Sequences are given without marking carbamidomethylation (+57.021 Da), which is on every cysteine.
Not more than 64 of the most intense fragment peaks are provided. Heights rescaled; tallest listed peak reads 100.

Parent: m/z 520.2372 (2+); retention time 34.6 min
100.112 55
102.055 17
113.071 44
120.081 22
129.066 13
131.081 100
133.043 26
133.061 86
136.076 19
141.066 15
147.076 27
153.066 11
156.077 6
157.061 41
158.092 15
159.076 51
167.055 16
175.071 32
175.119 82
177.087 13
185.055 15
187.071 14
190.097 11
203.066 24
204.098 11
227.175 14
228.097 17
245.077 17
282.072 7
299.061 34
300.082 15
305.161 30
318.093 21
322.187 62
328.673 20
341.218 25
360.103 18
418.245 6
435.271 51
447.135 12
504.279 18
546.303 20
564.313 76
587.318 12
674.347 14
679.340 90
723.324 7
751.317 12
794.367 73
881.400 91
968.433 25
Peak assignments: 102.06 is immonium E | 120.08 is immonium F | 131.08 is a2+ | 141.07 is b2-H2O+ | 147.08 is int SS-CO | 157.06 is int SS-H2O | 158.09 is y1-NH3+ | 159.08 is b2+ | 175.07 is int SS | 175.12 is y1+ | 185.06 is int SD-H2O | 203.07 is int SD | 228.10 is b3-H2O+ | 245.08 is int DE | 300.08 is int SDD-H2O | 305.16 is y2-NH3+ | 318.09 is int SDD | 322.19 is y2+ | 360.10 is int DDE | 418.25 is y3-NH3+ | 435.27 is y3+ | 447.14 is int SDDE | 546.30 is y4-H2O+ | 564.31 is y4+ | 679.34 is y5+ | 794.37 is y6+ | 881.40 is y7+ | 968.43 is y8+
Best hit: ASSDDEIFR
Estimated confidence: firm
Alternatives: none in contention
Modified residues: none | Elemental formula: C43H66N12O18 | Precursor error: -1.9 ppm | Share of listed intensity explained: 69% | Backbone bonds with an ion: 8 of 8 | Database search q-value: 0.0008 | Neutral mass: 1038.460 Da

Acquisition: The sample material stems from Synechococcus elongatus PCC 7942 = FACHB-805. Sample details: strain: PCC 7942; material: isolated thylakoid membranes; genotype: wild type; medium: BG11; treatment: growth light (40 µmol photons m-2 s-1); time: 14 days. Digestion was done with trypsin. The data come from Q Exactive.